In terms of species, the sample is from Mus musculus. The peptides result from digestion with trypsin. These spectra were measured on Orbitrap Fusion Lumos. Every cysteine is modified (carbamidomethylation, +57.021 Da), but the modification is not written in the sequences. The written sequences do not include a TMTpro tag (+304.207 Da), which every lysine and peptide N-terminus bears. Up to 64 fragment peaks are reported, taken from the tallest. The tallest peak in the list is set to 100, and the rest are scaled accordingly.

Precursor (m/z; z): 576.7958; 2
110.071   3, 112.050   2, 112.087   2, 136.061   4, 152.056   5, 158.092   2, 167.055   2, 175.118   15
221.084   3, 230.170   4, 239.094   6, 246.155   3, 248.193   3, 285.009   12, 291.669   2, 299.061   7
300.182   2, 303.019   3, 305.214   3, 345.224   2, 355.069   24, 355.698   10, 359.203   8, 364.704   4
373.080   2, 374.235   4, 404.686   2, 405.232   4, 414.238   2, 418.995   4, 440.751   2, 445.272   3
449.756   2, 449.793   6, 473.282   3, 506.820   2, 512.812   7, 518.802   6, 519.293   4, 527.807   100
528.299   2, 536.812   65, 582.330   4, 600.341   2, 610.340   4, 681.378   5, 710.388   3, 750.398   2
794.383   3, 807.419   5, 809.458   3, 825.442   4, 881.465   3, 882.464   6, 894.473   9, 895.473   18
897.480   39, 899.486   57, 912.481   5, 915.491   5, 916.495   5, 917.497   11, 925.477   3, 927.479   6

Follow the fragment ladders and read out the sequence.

Precursor at m/z 576.7958 and 2+, hence neutral mass 1151.577 Da.

Series: y; read from: C-terminus; start: water plus a proton (19.018):
y1 175.118: +156.100 = R
y2 246.155: +71.037 = A
y3 345.224: +99.069 = V
y4 473.282: +128.058 = Q
y5 610.340: +137.058 = H
y6 681.378: +71.038 = A
Final y -> MH+: 471.21 = S(+79.97) with the terminal +304.21

The peptide assignment is S[+79.9663]AHQVAR, for which the calculated mass is 1151.577 Da.

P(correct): 99%
Explained peaks: {"parent-H3PO4++": 527.807, "y1": 175.118, "b4-H3PO4++": 355.698, "y6": 681.378, "b3-H3PO4": 582.330, "b5-H3PO4++": 405.232, "y5": 610.340, "b2-H3PO4": 445.272, "b4-H3PO4": 710.388, "b5-H3PO4": 809.458, "imm(H)": 110.071, "intact tag": 305.214, "y2": 246.155, "y4": 473.282, "imm(R-NH3)": 112.087, "b4++": 404.686, "y3": 345.224, "b6-H3PO4++": 440.751, "y1-NH3": 158.092}